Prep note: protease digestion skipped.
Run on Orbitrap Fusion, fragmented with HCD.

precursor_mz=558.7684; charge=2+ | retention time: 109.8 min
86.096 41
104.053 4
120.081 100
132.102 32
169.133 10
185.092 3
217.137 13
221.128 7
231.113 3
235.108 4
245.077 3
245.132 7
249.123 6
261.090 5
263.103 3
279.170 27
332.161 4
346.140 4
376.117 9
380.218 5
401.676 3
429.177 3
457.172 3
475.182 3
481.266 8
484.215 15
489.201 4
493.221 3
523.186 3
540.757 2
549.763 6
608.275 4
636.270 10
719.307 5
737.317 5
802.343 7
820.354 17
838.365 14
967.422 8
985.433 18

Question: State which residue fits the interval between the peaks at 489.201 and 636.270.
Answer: Delta = 147.069; match: phenylalanine (F) (residue mass 147.068).

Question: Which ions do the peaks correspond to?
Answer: imm L/I at 86.096, imm M at 104.053, imm F at 120.081, y_1 at 132.102, a_2 at 217.137, internal-FT-CO at 221.128, internal-FT-H2O at 231.113, internal-DF-CO at 235.108, internal-ED at 245.077, b_2 at 245.132, internal-FT at 249.123, internal-ME at 261.090, internal-DF at 263.103, y_2 at 279.170, internal-MED at 376.117, y_3 at 380.218, y_4 at 481.266, b_4 at 489.201, internal-MEDF at 523.186, parent-H2O^2 at 549.763, a_5 at 608.275, b_5 at 636.270, b_6-H2O at 719.307, b_6 at 737.317, b_7-H2O at 820.354, b_7 at 838.365, b_8-H2O at 967.422, b_8 at 985.433

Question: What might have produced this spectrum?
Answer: IMEDFTTFL (99%)

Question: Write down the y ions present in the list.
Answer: y1, y2, y3 and y4.

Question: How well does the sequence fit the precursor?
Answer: The theoretical m/z is 558.7677, which gives an error of +1.2 ppm.

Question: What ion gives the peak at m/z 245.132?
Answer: The annotation at m/z 245.132 is b_2, which stands for the first 2 residues (IM), charge 1+.

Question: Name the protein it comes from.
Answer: Probable ATP-dependent RNA helicase DDX60 (DDX60, Q8IY21), residues 1532 to 1540.